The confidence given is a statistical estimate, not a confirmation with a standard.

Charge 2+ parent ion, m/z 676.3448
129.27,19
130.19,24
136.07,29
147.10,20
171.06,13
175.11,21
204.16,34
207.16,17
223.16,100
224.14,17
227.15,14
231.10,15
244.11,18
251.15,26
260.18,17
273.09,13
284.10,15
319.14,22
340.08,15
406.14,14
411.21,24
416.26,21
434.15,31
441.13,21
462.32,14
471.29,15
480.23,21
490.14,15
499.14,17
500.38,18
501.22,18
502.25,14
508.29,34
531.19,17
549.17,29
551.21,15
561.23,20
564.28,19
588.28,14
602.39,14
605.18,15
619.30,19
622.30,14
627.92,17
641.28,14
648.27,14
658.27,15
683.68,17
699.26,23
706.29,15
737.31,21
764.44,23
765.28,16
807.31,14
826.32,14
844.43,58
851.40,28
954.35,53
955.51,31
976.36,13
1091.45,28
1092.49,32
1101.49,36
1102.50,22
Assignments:
mz,ion
147.10,y1+ +K
204.16,y2+ +G
319.14,y3+ +N[+0.9840]
434.15,y4+ +D
549.17,y5+ +D
648.27,y6+ +V
844.43,y8+ +PV
1101.49,y11+ +SGL
251.15,b2+ +HI
508.29,b5+ +SGL
605.18,b6+ +P
531.19,y5-H2O+
223.16,a2+
480.23,a5+
1102.50,y11+ iso1
Candidate: HISGLPVVDDN[+0.9840]GK
Estimated confidence: 99%
Chemical formula: C58H94N16O21
Calculated mass: 1350.6779 Da
Precursor error: -2.1 ppm
Protein match: Putative signal transduction protein with CBS domains (Tery_2240, Q112V5)
Position in protein: 34-46
Taxon: Trichodesmium erythraeum
Order taken from the database: H1-I2, S3-L5

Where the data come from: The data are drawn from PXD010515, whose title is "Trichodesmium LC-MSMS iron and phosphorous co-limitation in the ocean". Sample source (organism): Trichodesmium erythraeum IMS101. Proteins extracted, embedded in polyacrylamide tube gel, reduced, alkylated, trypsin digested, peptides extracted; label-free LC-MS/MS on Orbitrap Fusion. Recorded for this sample: strain: IMS101. Protein digestion was performed with trypsin. For these measurements the instrument was Orbitrap Fusion. Low-resolution MS/MS; allow 0.5 m/z on fragment masses.